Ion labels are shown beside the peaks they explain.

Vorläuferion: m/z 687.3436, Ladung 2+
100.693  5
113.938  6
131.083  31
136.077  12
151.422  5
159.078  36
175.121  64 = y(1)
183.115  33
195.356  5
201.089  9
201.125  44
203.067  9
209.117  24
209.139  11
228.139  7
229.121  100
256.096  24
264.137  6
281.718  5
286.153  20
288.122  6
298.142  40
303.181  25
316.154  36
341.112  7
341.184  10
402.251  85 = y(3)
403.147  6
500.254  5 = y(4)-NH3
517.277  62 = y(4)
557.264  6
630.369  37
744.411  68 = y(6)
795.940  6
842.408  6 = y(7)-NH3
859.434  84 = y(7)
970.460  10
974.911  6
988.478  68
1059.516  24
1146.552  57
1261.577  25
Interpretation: [+42.0106]-IAC[+57.0215]KN[+0.9840]LNN[+0.9840]INR (likely) or [+42.0106]-IAC[+57.0215]KN[+0.9840]LNNIN[+0.9840]R (long shot) or [+42.0106]-IAC[+57.0215]KNLN[+0.9840]N[+0.9840]INR (long shot)
Localization is not certain.
Observed mass: 1372.673 Da

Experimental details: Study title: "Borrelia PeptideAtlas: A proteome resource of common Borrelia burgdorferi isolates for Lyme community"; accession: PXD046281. The sample under study is from Borreliella burgdorferi. The sample: strain: B31; time: stationary phase; method: Q Exactive.